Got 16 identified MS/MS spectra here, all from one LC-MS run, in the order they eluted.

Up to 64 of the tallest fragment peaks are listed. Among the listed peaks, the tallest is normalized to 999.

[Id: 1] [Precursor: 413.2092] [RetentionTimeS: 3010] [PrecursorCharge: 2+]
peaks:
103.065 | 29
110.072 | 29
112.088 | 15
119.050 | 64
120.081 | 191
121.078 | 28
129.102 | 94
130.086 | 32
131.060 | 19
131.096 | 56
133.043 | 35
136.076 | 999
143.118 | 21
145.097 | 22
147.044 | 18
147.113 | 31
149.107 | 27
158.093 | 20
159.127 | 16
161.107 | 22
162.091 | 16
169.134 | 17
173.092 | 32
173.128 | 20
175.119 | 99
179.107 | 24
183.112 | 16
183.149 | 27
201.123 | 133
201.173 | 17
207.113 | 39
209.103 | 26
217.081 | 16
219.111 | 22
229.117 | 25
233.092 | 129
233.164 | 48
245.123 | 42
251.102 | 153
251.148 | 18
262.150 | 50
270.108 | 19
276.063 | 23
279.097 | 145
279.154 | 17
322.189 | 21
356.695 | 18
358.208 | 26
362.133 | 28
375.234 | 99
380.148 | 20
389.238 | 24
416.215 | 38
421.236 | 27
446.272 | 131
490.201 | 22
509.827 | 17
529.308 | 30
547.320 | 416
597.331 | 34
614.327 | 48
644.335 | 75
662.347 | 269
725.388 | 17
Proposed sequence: YDTALSR
Estimated probability: 99%
Calculated mass: 824.4028 Da | Explained intensity: 66% | Cleavages seen: 6 of 6 | Order not fixed by the main ion series: none
Fragment ions:
112.09 → immonium R-NH3
136.08 → immonium Y
145.10 → internal-TA-CO
158.09 → y1-NH3
173.09 → internal-TA
173.13 → internal-LS-CO
175.12 → y1
183.11 → internal-LS-H2O
201.12 → internal-LS
217.08 → internal-DT
245.12 → y2-NH3
251.10 → a2
262.15 → y2
279.10 → b2
358.21 → y3-NH3
362.13 → b3-H2O
375.23 → y3
380.15 → b3
446.27 → y4
529.31 → y5-H2O
547.32 → y5
644.34 → y6-H2O
662.35 → y6

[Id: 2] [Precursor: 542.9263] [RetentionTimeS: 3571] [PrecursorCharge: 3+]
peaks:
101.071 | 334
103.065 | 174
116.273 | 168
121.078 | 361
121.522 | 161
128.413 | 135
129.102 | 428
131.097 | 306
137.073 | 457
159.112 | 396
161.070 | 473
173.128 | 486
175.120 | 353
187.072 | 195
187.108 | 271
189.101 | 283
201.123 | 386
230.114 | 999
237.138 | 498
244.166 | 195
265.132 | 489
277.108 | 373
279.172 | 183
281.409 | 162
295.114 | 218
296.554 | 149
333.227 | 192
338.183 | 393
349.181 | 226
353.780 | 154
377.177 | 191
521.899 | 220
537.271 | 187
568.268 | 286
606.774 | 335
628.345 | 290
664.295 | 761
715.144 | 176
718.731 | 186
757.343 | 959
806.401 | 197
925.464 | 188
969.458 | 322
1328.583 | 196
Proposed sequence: ISVDNEDGTKTEYR
Estimated probability: 99%
Calculated mass: 1625.7533 Da | Explained intensity: 30% | Cleavages seen: 8 of 13 | Order not fixed by the main ion series: N5-E6, D7-K10, T11-E12
Fragment ions:
173.13 → a2
175.12 → y1
201.12 → b2
338.18 → y2
568.27 → y4
606.77 → y10++
664.30 → y11++
757.34 → y13++
969.46 → y8

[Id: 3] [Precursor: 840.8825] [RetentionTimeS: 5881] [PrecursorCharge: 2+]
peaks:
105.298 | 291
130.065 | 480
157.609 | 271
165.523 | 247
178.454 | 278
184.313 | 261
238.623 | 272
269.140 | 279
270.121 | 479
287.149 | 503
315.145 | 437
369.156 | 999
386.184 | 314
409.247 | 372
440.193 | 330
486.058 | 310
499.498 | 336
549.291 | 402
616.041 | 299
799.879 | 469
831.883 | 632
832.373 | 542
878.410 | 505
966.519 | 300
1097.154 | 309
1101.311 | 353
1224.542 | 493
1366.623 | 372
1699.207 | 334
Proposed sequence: QWAAAM[Oxidation]QDDVTDSVK
Estimated probability: 90%
Calculated mass: 1679.7461 Da | Explained intensity: 48% | Cleavages seen: 5 of 14 | Order not fixed by the main ion series: Q1-W2, A5-Q7, D8-V10, T11-K15
Fragment ions:
287.15 → a2
315.15 → b2
369.16 → b3-NH3
386.18 → b3
440.19 → b4-NH3
549.29 → y5
831.88 → parent-H2O++
832.37 → parent-NH3++
878.41 → y8
1224.54 → y11
1366.62 → y13

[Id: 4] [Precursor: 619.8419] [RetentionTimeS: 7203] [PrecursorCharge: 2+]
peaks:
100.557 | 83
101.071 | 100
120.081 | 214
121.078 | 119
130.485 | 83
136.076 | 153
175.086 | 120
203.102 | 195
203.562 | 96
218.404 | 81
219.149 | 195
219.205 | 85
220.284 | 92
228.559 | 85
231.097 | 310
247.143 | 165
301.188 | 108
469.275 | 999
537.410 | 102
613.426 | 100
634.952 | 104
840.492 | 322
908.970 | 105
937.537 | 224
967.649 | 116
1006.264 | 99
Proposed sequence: TEAPPLEVGIGR
Estimated probability: 90%
Calculated mass: 1237.6667 Da | Explained intensity: 46% | Cleavages seen: 3 of 11 | Order not fixed by the main ion series: T1-E2, P5-R12
Fragment ions:
203.10 → a2
231.10 → b2
469.28 → y9++
840.49 → y8
937.54 → y9

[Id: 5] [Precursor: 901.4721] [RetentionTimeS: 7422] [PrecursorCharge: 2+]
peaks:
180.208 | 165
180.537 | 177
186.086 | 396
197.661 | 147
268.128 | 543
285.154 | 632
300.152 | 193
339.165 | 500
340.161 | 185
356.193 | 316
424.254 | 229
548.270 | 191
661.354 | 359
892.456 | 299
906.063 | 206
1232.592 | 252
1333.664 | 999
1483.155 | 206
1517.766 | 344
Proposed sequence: QGVAITQENSLLDNTAK
Estimated probability: 90%
Calculated mass: 1800.9218 Da | Explained intensity: 76% | Cleavages seen: 7 of 16 | Order not fixed by the main ion series: Q1-G2, Q7-L11, D13-K17
Fragment ions:
186.09 → b2
268.13 → b3-NH3
285.15 → b3
339.17 → b4-NH3
356.19 → b4
548.27 → y5
661.35 → y6
892.46 → parent-H2O++
1232.59 → y11
1333.66 → y12
1517.77 → y14

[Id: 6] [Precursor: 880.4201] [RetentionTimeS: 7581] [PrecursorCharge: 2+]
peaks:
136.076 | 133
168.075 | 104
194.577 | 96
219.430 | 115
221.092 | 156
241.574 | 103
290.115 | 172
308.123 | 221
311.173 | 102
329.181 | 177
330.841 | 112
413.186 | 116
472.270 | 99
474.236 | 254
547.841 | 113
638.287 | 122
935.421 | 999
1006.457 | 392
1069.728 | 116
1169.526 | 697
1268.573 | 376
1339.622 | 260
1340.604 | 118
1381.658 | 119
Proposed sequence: YGSIAVYAPAEGGYEGR
Estimated probability: 99%
Calculated mass: 1758.8213 Da | Explained intensity: 68% | Cleavages seen: 7 of 16 | Order not fixed by the main ion series: Y1-G2, A5-V6, P9-E11, G12-R17
Fragment ions:
136.08 → immonium Y
221.09 → b2
290.12 → b3-H2O
308.12 → b3
329.18 → internal-GSIA
474.24 → b5-H2O
638.29 → y6
935.42 → y9
1006.46 → y10
1169.53 → y11
1339.62 → y13

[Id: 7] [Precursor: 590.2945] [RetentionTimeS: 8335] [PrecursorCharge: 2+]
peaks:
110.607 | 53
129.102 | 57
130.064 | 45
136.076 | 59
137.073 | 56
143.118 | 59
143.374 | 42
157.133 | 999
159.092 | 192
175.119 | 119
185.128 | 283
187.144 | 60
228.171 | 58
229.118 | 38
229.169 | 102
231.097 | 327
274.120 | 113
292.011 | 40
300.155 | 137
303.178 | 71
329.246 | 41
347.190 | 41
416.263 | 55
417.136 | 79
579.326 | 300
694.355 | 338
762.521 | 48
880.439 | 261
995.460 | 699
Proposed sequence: AIDWDYLQR
Estimated probability: 99%
Calculated mass: 1178.5720 Da | Explained intensity: 74% | Cleavages seen: 7 of 8 | Order not fixed by the main ion series: A1-I2
Fragment ions:
136.08 → immonium Y
157.13 → a2
159.09 → immonium W
175.12 → y1
185.13 → b2
229.12 → internal-ID
300.16 → b3
303.18 → y2
416.26 → y3
579.33 → y4
694.36 → y5
880.44 → y6
995.46 → y7

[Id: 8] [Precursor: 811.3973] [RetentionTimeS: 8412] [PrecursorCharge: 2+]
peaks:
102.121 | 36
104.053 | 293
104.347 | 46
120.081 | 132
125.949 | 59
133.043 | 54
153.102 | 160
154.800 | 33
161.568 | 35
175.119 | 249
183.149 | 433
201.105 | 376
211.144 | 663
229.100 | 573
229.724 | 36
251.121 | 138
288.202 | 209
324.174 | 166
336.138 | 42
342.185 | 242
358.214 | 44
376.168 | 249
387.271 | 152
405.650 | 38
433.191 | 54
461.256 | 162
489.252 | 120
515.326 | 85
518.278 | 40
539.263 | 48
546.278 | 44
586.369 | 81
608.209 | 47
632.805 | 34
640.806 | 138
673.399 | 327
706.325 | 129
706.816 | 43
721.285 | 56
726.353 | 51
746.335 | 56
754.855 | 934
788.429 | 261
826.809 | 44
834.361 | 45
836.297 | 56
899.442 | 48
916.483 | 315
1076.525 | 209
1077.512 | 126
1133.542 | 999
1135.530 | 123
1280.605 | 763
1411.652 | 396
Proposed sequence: LPMFGC[Carbamidomethyl]QDSAQVLR
Estimated probability: 99%
Calculated mass: 1620.7752 Da | Explained intensity: 87% | Cleavages seen: 13 of 13 | Order not fixed by the main ion series: none
Fragment ions:
104.05 → immonium M
120.08 → immonium F
133.04 → immonium C(cam)
175.12 → y1
183.15 → a2
201.11 → internal-PM-CO
211.14 → b2
229.10 → internal-PM
288.20 → y2
324.17 → b3-H2O
336.14 → internal-MFG
342.19 → b3
376.17 → internal-PMF
387.27 → y3
433.19 → internal-PMFG
461.26 → a4
489.25 → b4
515.33 → y4
518.28 → a5
546.28 → b5
586.37 → y5
640.81 → y11++
673.40 → y6
706.33 → y12++
746.34 → y13-NH3++
754.86 → y13++
788.43 → y7
834.36 → b7
916.48 → y8
1076.53 → y9
1133.54 → y10
1280.61 → y11
1411.65 → y12

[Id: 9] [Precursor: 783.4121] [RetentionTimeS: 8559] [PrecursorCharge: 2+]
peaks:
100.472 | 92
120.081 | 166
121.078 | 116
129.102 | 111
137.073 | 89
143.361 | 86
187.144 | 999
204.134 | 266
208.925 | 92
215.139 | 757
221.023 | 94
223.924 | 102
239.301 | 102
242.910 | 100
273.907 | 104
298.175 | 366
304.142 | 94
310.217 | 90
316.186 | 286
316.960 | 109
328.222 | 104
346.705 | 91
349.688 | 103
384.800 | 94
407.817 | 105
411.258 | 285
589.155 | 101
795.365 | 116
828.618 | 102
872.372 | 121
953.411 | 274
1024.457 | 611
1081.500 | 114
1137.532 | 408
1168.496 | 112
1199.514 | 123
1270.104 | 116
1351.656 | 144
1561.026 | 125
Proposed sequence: TITLLAEDNDYIGK
Estimated probability: 90%
Calculated mass: 1564.7985 Da | Explained intensity: 62% | Cleavages seen: 6 of 13 | Order not fixed by the main ion series: T1-I2, E7-I12, G13-K14
Fragment ions:
129.10 → y1-H2O
187.14 → a2
204.13 → y2
215.14 → b2
298.18 → b3-H2O
316.19 → b3
328.22 → internal-ITL
411.26 → b4-H2O
953.41 → y8
1024.46 → y9
1137.53 → y10
1351.66 → y12

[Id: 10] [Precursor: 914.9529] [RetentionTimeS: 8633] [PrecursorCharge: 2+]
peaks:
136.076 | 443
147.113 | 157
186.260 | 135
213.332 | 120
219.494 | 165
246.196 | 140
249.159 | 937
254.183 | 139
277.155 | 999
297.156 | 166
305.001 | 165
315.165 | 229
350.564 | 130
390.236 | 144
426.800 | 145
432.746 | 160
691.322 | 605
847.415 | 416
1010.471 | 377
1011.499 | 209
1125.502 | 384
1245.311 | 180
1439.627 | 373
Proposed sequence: LYISNLDYGVSNDDIK
Estimated probability: 90%
Calculated mass: 1827.8891 Da | Explained intensity: 70% | Cleavages seen: 7 of 15 | Order not fixed by the main ion series: L1-Y2, S4-L6, G9-V10, S11-I15
Fragment ions:
136.08 → immonium Y
147.11 → y1
249.16 → a2
277.16 → b2
297.16 → internal-ISN-H2O
315.17 → internal-ISN
390.24 → b3
691.32 → y6
847.42 → y8
1010.47 → y9
1125.50 → y10

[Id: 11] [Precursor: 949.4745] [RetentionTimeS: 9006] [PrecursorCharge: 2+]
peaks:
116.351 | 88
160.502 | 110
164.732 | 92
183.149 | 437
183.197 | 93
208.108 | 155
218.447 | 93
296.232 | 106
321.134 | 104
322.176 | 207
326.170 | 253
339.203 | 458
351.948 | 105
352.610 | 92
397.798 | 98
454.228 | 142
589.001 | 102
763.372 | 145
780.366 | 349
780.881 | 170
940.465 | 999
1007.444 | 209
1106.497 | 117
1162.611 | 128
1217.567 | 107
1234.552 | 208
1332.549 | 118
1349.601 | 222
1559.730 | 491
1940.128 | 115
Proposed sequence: QPIPIDQVEDASGIMER
Estimated probability: 90%
Calculated mass: 1896.9251 Da | Explained intensity: 68% | Cleavages seen: 6 of 16 | Order not fixed by the main ion series: Q1-I3, P4-I5, E9-D10, A11-R17
Fragment ions:
208.11 → b2-H2O
322.18 → b3-NH3
326.17 → internal-PID
339.20 → b3
454.23 → internal-PIDQ
763.37 → y7
780.37 → y14++
940.47 → parent-H2O++
1007.44 → y9
1106.50 → y10
1217.57 → y11-NH3
1234.55 → y11
1332.55 → y12-NH3
1349.60 → y12
1559.73 → y14

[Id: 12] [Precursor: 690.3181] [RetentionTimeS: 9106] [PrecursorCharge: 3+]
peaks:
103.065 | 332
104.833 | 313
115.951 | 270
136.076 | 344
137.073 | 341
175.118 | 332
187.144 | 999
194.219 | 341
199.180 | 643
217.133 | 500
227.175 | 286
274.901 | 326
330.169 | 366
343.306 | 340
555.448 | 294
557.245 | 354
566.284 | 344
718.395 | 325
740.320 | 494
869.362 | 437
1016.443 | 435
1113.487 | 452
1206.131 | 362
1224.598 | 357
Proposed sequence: IIEGDAEDLPFETDYADR
Estimated probability: 90%
Calculated mass: 2067.9273 Da | Explained intensity: 35% | Cleavages seen: 5 of 17 | Order not fixed by the main ion series: E3-L9, P10-F11, T13-D17
Fragment ions:
136.08 → immonium Y
175.12 → y1
199.18 → a2
227.18 → b2
557.25 → y9++
740.32 → y6
869.36 → y7
1113.49 → y9

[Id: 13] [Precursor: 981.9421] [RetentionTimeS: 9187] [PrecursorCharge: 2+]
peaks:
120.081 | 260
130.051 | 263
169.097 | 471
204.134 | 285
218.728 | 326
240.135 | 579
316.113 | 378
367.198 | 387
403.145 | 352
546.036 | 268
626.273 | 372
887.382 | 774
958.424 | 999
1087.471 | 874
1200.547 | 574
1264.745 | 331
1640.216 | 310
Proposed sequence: VSAEDFNLEAFNSGDYGK
Estimated probability: 90%
Calculated mass: 1961.8643 Da | Explained intensity: 81% | Cleavages seen: 7 of 17 | Order not fixed by the main ion series: V1-N7, F11-N12, S13-D15, G17-K18
Fragment ions:
120.08 → immonium F
169.10 → b2-H2O
204.13 → y2
240.14 → b3-H2O
316.11 → internal-AED
367.20 → y3
403.15 → internal-SAED
626.27 → y6
887.38 → y8
958.42 → y9
1087.47 → y10
1200.55 → y11

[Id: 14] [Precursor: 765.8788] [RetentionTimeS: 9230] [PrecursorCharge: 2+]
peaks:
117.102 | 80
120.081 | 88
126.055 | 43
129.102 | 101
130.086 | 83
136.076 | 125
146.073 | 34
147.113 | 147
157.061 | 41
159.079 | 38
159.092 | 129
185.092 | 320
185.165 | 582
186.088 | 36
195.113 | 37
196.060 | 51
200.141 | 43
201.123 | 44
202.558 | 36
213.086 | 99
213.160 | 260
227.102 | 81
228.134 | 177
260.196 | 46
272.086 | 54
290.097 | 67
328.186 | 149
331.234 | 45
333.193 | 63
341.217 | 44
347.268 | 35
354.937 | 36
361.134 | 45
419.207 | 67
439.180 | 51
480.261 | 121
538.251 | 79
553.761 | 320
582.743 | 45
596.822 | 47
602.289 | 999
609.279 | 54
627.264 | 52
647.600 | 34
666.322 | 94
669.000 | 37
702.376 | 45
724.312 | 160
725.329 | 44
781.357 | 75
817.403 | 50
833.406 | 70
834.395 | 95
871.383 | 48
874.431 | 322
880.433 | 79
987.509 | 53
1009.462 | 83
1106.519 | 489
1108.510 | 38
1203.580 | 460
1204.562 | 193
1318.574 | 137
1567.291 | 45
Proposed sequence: IVDPPEVDADFWK
Estimated probability: 99%
Calculated mass: 1529.7402 Da | Explained intensity: 65% | Cleavages seen: 10 of 12 | Order not fixed by the main ion series: I1-V2, A9-D10
Fragment ions:
120.08 → immonium F
129.10 → y1-H2O
130.09 → y1-NH3
147.11 → y1
159.09 → immonium W
185.09 → internal-DP-CO
185.17 → a2
195.11 → internal-PP
213.09 → internal-DP
213.16 → b2
227.10 → internal-PE
328.19 → b3
333.19 → y2
439.18 → internal-DPPE
480.26 → y3
538.25 → internal-PPEVD
553.76 → y9++
602.29 → y10++
627.26 → internal-PEVDAD
666.32 → y5
781.36 → y6
880.43 → y7
1009.46 → y8
1106.52 → y9
1203.58 → y10

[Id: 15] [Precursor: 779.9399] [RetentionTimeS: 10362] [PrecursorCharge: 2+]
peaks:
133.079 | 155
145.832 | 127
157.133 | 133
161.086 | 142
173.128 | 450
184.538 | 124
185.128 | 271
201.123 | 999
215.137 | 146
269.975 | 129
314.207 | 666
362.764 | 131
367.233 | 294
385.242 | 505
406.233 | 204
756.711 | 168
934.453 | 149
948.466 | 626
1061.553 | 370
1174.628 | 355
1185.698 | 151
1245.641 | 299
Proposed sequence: SLLALLDENIATASK
Estimated probability: 90%
Calculated mass: 1557.8614 Da | Explained intensity: 74% | Cleavages seen: 6 of 14 | Order not fixed by the main ion series: S1-L2, D7-A11, T12-K15
Fragment ions:
157.13 → internal-LA-CO
173.13 → a2
185.13 → internal-LA
201.12 → b2
314.21 → b3
367.23 → b4-H2O
385.24 → b4
406.23 → y4
948.47 → y9
1061.55 → y10
1174.63 → y11

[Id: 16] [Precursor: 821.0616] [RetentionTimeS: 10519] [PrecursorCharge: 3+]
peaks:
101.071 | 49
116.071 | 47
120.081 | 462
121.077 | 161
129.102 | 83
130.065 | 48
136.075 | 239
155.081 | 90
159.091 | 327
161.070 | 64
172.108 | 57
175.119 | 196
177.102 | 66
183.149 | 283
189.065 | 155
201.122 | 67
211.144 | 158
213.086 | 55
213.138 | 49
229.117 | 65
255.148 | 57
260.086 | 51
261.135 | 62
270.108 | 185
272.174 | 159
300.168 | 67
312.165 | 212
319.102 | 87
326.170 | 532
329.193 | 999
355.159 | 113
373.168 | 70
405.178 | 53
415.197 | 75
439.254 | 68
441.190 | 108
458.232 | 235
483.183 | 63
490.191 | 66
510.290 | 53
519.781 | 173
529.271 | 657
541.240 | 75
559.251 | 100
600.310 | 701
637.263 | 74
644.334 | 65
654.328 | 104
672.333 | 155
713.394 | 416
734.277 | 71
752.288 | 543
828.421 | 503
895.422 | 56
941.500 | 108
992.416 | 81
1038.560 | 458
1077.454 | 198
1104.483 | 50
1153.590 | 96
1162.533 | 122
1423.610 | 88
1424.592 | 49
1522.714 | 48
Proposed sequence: WLDGSLPGDYGFDPLDLAAEPGR
Estimated probability: 99%
Calculated mass: 2460.1598 Da | Explained intensity: 79% | Cleavages seen: 15 of 22 | Order not fixed by the main ion series: W1-L2, G4-S5, P7-Y10, G11-F12, P21-G22
Fragment ions:
120.08 → immonium F
136.08 → immonium Y
155.08 → internal-PG
159.09 → immonium W
175.12 → y1
183.15 → internal-LP-CO
201.12 → internal-SL
211.14 → internal-LP
213.09 → internal-DP
229.12 → internal-LD
260.09 → internal-DGS
270.11 → internal-PGD
272.17 → a2
300.17 → b2
312.17 → y3-NH3
326.17 → internal-DPL
329.19 → y3
355.16 → internal-AEPG
373.17 → internal-LDGS
415.20 → b3
439.25 → internal-PLDL
458.23 → y4
483.18 → internal-DYGF
490.19 → internal-PGDYG
510.29 → internal-PLDLA
519.78 → y10++
529.27 → y5
541.24 → b5-H2O
559.25 → b5
600.31 → y6
637.26 → internal-PGDYGF
654.33 → b6-H2O
672.33 → b6
713.39 → y7
828.42 → y8
895.42 → y17++
941.50 → y9
1038.56 → y10
1104.48 → b10
1153.59 → y11
1423.61 → b13

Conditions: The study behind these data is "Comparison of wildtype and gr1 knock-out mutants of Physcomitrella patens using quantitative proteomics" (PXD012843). The material is from Physcomitrium patens. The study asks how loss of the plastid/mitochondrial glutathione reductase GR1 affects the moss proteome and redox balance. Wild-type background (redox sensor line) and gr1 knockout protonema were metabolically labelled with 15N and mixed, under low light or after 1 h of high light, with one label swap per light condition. Sample details: material: protonema; treatment: high light; time: 1 h; mixed genotypes: wild type background (plastid roGFP2 sensor line) and gr1 knockout. Proteins were subjected to digestion with trypsin. The mass spectrometer used was Q Exactive, with HCD as the fragmentation method.